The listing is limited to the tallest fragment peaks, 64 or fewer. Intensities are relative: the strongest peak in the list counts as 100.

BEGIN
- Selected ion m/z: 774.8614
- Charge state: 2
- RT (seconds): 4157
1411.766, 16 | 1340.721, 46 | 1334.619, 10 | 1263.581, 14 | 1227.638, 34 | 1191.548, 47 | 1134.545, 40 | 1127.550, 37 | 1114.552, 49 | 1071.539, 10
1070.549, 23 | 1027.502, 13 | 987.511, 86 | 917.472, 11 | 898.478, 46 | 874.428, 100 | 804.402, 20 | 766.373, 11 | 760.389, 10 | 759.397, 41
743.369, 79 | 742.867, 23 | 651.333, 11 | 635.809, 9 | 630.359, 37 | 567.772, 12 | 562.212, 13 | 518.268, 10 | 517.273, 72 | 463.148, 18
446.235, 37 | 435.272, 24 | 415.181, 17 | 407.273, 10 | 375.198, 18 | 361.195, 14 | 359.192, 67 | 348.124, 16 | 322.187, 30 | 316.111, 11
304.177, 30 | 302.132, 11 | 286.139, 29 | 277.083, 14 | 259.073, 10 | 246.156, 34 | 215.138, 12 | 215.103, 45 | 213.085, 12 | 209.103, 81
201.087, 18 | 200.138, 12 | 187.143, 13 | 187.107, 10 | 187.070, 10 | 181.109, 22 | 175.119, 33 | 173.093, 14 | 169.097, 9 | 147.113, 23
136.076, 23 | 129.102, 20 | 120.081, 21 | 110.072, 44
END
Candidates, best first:
  VDAEM[Oxidation]LDEIAAEAR (confident, 99%)
Elemental formula: C63H105N17O26S
Precursor mass error: -3.5 ppm
Matched intensity: 43%
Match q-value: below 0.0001
Neutral mass: 1547.708 Da
Order taken from the database: V1-D2
Assigned peaks:
874.43 y8+
987.51 y9+
517.27 y5+
215.10 b2+
759.40 y7+
1134.55 y10+
630.36 y6+
446.24 y4+
246.16 y2+
175.12 y1+
286.14 b3+
1070.55 y10-CH4SO+
742.87 parent-CH4SO++
463.15 DAEM[Oxidation] internal
375.20 y3+
415.18 b4+
348.12 AEM[Oxidation] internal
1263.58 y11+
562.21 b5+
567.77 y10++
316.11 DAE internal
1334.62 y12+
187.11 a2+

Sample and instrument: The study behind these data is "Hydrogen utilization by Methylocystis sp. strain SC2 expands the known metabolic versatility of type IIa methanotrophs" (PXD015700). The biological material was derived from Methylocystis hydrogenophila. The sample: strain: SC2; material: cells. Protease: trypsin. Data acquired on Q Exactive.